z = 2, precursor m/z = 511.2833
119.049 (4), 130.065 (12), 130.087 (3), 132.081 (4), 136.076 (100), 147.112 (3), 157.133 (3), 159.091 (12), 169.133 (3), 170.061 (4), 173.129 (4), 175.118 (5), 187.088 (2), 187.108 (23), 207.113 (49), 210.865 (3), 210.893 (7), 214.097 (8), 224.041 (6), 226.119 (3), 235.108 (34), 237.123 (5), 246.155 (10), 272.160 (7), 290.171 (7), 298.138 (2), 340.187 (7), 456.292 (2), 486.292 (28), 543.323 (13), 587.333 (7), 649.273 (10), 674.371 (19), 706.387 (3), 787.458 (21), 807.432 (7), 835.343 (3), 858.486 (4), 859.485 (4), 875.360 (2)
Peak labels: y1 (147.112); y2 (290.171); y4 (486.292); y5 (587.333); y6 (674.371); y7 (787.458); y8 (858.486); b2 (235.108); y1-NH3 (130.087); y2-H2O (272.160); a2 (207.113); internal-PVE(+14.02) (340.187); imm(Y) (136.076); y8 13C (859.485)
Likeliest peptide: YAISTPVE(+14.02)K
ID confidence: 90%
Modifications: methylation on E8
Chemical formula: C47H76N10O15
Share of listed intensity explained: 64%
Cleavages seen: 7 of 8
Protein: Pyruvate dehydrogenase E1 component subunit alpha (pdhA, P21881)
Location: 207-215
Organism: Bacillus subtilis
Measured neutral mass: 1020.552 Da

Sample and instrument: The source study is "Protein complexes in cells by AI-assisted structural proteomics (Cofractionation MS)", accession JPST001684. Sample: Bacillus subtilis subsp. subtilis str. 168. Conditions of this sample: strain: 168. Digested with trypsin. Recorded on Q Exactive.